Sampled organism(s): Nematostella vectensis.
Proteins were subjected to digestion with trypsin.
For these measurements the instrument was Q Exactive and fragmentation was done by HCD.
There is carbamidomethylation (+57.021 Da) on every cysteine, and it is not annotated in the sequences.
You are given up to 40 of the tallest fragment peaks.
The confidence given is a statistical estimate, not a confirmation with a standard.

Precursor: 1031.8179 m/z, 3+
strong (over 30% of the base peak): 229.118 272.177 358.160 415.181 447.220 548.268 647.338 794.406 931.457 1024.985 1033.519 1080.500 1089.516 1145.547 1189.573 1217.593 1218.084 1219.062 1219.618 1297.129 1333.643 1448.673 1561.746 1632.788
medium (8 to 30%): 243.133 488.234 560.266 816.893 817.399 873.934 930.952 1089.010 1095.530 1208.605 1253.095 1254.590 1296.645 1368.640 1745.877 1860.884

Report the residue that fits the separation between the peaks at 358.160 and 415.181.
They sit 57.021 apart, and that matches glycine (G) (residue mass 57.021).

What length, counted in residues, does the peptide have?
It has 31 residues.

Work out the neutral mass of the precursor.
3092.432 Da, which is the difference m/z − 1.00728 multiplied by 3.

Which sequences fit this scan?
DLEGSSAGSIQGMDIALDDSVTHFVTGGADK, probability 99%

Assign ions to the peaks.
447.220 y5
548.268 y6
647.338 y7
794.406 y8
931.457 y9
1333.643 y13
1448.673 y14
1561.746 y15
1632.788 y16
816.893 y16^2+
1745.877 y17
1860.884 y18
930.952 y18^2+
1024.985 y20^2+
1089.010 y21^2+
1145.547 y22^2+
1217.593 y24^2+
1253.095 y25^2+
1368.640 y28^2+
229.118 b2
358.160 b3
415.181 b4
1080.500 y21-17^2+
243.133 int. LE
817.399 y16^2+ isotope
1089.516 y21^2+ isotope
1218.084 y24^2+ isotope

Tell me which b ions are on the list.
b2, b3 and b4.

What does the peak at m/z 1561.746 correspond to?
The peak at m/z 1561.746 belongs to y15, i.e. the last 15 residues (LDDSVTHFVTGGADK), charge 1+.